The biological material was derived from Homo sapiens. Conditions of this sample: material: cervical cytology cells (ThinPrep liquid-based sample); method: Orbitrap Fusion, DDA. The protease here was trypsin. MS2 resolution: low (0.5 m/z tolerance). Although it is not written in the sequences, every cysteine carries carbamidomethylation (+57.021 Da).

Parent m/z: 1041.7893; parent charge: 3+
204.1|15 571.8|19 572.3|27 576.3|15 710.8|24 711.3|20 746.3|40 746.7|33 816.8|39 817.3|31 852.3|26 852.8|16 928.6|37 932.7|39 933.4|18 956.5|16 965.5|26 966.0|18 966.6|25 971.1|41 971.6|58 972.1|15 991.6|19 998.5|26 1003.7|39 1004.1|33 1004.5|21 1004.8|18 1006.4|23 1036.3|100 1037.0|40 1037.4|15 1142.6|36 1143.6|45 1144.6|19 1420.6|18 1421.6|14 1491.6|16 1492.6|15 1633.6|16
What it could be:
1) IDRQDQSYHYGQPDGQGQSSHYGQTDR (confidence 60%)
Observed mass: 3122.346 Da
Peak identities:
- 572.3: b9^2
- 576.3: y5
- 710.8: y13^2
- 746.3: b12^2
- 816.8: y15^2
- 852.3: b14^2
- 966.0: y25^3
- 1004.1: y26^3
- 1006.4: b8
- 1143.6: b9
- 1144.6: b9 13C
- 1420.6: y13
- 1421.6: y13 13C
- 1491.6: b12
- 1492.6: b12 13C